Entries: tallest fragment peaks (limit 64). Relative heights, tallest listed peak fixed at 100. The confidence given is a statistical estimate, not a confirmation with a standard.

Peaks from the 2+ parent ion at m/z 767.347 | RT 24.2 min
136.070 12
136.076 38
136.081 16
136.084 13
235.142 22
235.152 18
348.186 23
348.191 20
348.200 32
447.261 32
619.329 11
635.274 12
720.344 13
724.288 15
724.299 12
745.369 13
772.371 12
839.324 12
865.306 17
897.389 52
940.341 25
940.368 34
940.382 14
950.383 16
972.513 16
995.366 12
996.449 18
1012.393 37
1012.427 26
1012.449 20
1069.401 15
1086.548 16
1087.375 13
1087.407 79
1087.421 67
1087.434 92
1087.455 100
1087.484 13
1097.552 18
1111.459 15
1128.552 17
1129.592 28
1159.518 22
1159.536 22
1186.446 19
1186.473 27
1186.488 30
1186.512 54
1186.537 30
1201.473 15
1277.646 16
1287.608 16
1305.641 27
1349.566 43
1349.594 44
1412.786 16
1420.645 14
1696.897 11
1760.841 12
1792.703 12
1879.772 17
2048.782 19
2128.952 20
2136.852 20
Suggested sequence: LAYVFTDRDFDDG (almost certain)
Molecular formula: C69H96N16O24
Backbone bonds with an ion: 6 of 12
Fragment annotation:
mz,ion
136.076,imm Y
348.191,b3+
447.261,b4+
724.288,y6+
839.324,y7+
940.368,y8+
1069.401,y9-H2O+
1087.434,y9+
1186.512,y10+
1349.566,y11+

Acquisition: The biological material was derived from Homo sapiens. The sample: run type: fraction series; strain: IHW09093; material: HLA-homozygous B lymphoblastoid cells; medium: RPMI with 15% fetal bovine serum and sodium pyruvate; extract: HLA-DQ-bound peptides (SPVL3 antibody affinity eluate); fraction: RP-HPLC fraction 22. Measurement was carried out with no protease digestion. Instrument of acquisition: TripleTOF 5600.